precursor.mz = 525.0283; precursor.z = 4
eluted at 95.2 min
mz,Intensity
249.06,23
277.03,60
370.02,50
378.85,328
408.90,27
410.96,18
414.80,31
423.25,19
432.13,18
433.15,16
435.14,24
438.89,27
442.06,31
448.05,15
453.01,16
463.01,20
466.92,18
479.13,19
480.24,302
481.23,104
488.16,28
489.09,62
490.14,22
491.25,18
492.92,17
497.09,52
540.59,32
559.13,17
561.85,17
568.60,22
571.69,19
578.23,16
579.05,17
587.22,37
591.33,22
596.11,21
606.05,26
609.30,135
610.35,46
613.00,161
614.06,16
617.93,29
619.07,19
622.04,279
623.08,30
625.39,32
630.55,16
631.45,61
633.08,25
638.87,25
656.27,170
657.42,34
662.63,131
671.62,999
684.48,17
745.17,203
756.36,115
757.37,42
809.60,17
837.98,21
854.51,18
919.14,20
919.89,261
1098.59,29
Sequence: DKPFPVKLDDSVFEGYKI
Certainty: confident, 99%
Mods: none
Formula: C99H149N21O29
Explained intensity: 73%
From protein: Pyruvate dehydrogenase E1 component subunit alpha, mitochondrial (pda1, Q10489)
Residues: 47-64
Fragment assignments:
480.24 → y(4)
609.30 → y(5)
756.36 → y(6)
378.85 → y(6)(2+)
488.16 → b(4)
622.04 → b(11)(2+)
671.62 → b(12)(2+)
745.17 → b(13)(2+)
837.98 → b(15)(2+)
919.89 → b(16)(2+)
591.33 → y(5)-18
662.63 → b(12)-18(2+)
613.00 → b(11)-18(2+) or y(16)-18(3+)
656.27 → b(17)(3+) or a(6)
481.23 → y(4) isotope
610.35 → y(5) isotope
757.37 → y(6) isotope

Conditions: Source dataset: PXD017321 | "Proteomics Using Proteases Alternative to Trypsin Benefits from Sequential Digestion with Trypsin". Material from Schizosaccharomyces pombe OY26 was analysed. Recorded for this sample: strain: oy26; material: whole cell lysate; extract: in-gel digest with AspN. Proteins were proteolysed with Asp-N. The measurements used LTQ Orbitrap Elite as the mass spectrometer and CID for fragmentation. MS2 resolution: low (0.5 m/z tolerance).